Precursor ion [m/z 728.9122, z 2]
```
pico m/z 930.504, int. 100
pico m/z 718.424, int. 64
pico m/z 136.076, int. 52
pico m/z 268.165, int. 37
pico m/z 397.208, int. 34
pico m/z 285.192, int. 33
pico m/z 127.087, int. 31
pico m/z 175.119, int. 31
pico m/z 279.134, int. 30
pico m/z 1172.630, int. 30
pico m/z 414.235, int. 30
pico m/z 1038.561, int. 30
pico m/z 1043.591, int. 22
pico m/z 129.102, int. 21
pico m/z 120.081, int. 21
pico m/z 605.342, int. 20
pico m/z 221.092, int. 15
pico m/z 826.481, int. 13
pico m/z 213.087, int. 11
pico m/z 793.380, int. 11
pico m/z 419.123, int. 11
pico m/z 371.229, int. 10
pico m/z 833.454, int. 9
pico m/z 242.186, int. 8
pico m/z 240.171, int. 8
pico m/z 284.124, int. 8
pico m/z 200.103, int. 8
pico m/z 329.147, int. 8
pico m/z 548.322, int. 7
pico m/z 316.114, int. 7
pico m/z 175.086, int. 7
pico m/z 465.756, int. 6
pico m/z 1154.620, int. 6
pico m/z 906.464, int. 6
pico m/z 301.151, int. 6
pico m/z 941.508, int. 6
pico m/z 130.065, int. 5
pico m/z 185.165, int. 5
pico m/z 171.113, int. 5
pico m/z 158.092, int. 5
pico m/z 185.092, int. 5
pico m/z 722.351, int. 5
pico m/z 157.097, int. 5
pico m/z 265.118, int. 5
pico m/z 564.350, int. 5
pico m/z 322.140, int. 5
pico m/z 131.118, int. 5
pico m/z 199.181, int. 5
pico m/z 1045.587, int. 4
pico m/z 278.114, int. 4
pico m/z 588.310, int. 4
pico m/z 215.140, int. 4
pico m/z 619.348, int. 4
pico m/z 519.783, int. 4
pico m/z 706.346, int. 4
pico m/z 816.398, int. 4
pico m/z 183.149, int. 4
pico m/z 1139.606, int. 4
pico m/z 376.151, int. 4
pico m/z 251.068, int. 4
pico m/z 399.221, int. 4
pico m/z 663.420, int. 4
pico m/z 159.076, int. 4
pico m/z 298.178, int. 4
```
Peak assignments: 136.076 [Imm-Y], 158.092 [y1-17], 171.113 [int. IG], 175.119 [y1], 185.092 [int. PD-28], 213.087 [int. PD], 268.165 [b2-17], 285.192 [b2], 301.151 [int. K(carb)E], 397.208 [b3-17], 414.235 [b3], 465.756 [y8^2], 548.322 [y4], 588.310 [y5-17], 605.342 [y5], 718.424 [y6], 833.454 [y7], 930.504 [y8], 1043.591 [y9], 1154.620 [y10-18], 1172.630 [y10]
Possible peptides:
  LK(carb)ELPDIGPLYR	medium, 80%
  (carb)-LKELPDIGPLYR	very low, 5%
Localization is not certain.
Protein: JAB1/MPN/MOV34 metalloenzyme domain-containing protein (PTSG_10589, F2URT1)
Species: Salpingoeca rosetta

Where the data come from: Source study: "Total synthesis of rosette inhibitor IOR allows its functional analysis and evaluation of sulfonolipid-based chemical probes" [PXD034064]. Digestion enzyme: trypsin.